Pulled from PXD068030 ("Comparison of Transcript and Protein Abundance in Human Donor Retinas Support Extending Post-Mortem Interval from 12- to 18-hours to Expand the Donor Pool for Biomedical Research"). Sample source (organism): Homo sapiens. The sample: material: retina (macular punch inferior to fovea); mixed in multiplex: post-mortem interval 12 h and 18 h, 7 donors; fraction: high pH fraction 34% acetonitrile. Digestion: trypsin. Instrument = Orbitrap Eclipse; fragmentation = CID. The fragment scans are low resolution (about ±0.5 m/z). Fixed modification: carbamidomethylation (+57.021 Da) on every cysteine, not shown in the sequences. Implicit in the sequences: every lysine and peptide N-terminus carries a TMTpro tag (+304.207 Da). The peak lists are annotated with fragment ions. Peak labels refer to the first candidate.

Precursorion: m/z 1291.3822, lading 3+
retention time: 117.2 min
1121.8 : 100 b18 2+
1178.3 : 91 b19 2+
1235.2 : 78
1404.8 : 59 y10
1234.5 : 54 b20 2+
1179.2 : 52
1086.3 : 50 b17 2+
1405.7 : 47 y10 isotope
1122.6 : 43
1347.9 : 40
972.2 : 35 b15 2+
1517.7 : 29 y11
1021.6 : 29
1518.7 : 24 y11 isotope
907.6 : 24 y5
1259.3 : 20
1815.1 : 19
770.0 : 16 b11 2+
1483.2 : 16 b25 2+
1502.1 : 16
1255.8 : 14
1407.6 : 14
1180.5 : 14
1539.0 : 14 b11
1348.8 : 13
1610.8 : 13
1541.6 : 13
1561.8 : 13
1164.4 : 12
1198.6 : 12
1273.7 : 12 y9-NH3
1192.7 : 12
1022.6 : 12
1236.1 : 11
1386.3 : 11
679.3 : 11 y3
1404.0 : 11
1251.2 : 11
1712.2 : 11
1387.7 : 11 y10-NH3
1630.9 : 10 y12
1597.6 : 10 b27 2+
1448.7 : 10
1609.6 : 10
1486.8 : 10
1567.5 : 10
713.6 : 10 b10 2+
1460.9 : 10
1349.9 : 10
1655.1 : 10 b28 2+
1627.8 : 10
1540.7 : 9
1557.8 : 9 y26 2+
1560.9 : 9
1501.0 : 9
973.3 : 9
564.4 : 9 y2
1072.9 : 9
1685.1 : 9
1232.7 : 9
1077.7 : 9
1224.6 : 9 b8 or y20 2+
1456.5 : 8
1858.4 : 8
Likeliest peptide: LNLIHSEISNLAGFEVEAIINPTNADIDLK
Probability: 0.99
Modified residues: only the fixed ones
Chemical formula: C161[13C]14H285N39[15N]4O54
Calculated monoisotopic mass: 3871.1228 Da
Error: +0.5 ppm
Cleavages seen: 11 of 29
Protein: Isoform 2 of Core histone macro-H2A.1 (MACROH2A1, O75367-1)
Residues: 197-226
Taxon: Homo sapiens
Precursor neutral mass: 3871.125 Da